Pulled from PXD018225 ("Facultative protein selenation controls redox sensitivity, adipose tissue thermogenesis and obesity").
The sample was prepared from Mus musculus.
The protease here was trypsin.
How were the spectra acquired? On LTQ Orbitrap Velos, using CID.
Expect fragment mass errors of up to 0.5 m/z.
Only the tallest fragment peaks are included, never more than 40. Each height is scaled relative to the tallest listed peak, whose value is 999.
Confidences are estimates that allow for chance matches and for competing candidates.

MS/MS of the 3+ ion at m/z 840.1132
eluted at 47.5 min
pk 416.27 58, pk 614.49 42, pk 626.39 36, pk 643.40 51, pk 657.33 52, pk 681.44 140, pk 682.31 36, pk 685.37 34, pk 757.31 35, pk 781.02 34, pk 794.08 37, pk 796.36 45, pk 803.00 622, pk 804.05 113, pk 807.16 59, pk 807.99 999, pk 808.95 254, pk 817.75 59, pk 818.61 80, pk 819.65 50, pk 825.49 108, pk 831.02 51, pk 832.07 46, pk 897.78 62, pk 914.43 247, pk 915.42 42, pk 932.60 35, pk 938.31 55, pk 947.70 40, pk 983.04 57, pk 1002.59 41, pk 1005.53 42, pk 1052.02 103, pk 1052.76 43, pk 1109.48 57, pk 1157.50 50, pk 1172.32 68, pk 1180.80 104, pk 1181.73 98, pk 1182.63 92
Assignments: 416.27 -> b2, 614.49 -> b4, 681.44 -> y12++, 685.37 -> b5, 757.31 -> b13++, 803.00 -> y15++, 914.43 -> b7, 915.42 -> b7 M+1, 947.70 -> b17++, 983.04 -> b18++, 1002.59 -> y19++, 1005.53 -> y9, 1052.02 -> y20++, 1109.48 -> y21++, 1157.50 -> b10
Peptide call: (+229.16)-ADVVANDAGDRVTPAIVAYSER
Conf.: secure
Other possibilities: nothing close
Modifications: a TMT 6/10/11-plex tag on the N-terminus
Chemical formula: C105[13C]4H177N30[15N]O37
Calculated monoisotopic mass: 2517.3026 Da
Precursor neutral mass: 2517.318 Da